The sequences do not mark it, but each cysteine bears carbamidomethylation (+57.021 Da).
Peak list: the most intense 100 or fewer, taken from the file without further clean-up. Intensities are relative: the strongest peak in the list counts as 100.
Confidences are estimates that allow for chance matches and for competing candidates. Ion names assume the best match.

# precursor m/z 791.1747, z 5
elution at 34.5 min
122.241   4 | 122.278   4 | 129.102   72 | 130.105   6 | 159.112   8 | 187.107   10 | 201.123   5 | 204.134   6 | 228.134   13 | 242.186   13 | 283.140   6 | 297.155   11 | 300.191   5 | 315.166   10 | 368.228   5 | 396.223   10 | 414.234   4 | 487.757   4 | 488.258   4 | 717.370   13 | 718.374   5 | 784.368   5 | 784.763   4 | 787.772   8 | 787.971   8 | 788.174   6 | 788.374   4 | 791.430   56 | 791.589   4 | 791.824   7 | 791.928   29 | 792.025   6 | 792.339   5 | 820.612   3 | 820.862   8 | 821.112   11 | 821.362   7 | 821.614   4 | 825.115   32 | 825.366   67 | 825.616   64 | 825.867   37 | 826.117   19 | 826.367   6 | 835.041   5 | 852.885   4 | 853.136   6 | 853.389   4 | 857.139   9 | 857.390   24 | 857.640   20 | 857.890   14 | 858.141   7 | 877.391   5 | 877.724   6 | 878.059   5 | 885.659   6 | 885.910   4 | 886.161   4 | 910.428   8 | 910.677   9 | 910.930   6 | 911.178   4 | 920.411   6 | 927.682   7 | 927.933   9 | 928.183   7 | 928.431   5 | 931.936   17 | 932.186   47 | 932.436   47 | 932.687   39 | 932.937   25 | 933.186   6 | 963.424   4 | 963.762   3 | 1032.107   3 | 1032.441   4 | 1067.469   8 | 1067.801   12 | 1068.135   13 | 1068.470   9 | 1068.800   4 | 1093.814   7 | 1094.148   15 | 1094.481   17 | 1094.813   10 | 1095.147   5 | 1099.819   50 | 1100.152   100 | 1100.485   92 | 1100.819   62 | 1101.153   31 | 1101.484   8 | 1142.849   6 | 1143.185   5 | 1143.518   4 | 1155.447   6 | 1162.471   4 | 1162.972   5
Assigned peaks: {"204.134": "y2 +GK", "717.370": "y6", "487.757": "y8++ +EK", "877.391": "y21+++", "1067.469": "y26+++", "1099.819": "y27+++ +P", "228.134": "b3 +GGL", "315.166": "b4 +S", "414.234": "b5 +V", "129.102": "y1-H2O", "187.107": "y2-NH3", "297.155": "b4-H2O", "396.223": "b5-H2O", "787.772": "prec-NH3^5", "300.191": "internal LSV", "130.105": "y1-H2O isotope", "488.258": "y8++ isotope", "718.374": "y6 isotope", "787.971": "prec-NH3^5 isotope", "788.174": "prec-NH3^5 2nd isotope", "788.374": "prec-NH3^5 3rd isotope", "877.724": "y21+++ isotope", "878.059": "y21+++ 2nd isotope", "1067.801": "y26+++ isotope", "1068.135": "y26+++ 2nd isotope", "1068.470": "y26+++ 3rd isotope", "1100.152": "y27+++ isotope", "1100.485": "y27+++ 2nd isotope", "1100.819": "y27+++ 3rd isotope"}
Rank 1: GGLSVIKPPTDEQQQRPQEEEEEEEDEKPQCKGK
Reliability: 90%
Modified residues: only the fixed ones
Mass error: -1.7 ppm
Share of listed intensity explained: 38%
Cleavages seen: 9 of 33
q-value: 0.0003
From protein: Glycinin G1 (GY1, P04776)
Position in protein: 260-293
Protein's organism: Glycine max
Precursor neutral mass: 3950.837 Da
Residues the ladder does not order: G1-L3, I6-K7, P9-Q13, Q14-D26, E27-K28, P29-K32, G33-K34

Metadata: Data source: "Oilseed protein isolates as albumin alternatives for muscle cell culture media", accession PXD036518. Recorded for this sample: organism: Glycine max; material: soybean protein isolate; extract: alkaline extraction, acid precipitation, soluble at pH 7.2, ultrafiltration 3 kDa. The proteins were cleaved with trypsin. Fragmentation by HCD; spectra measured on Orbitrap Exploris 480.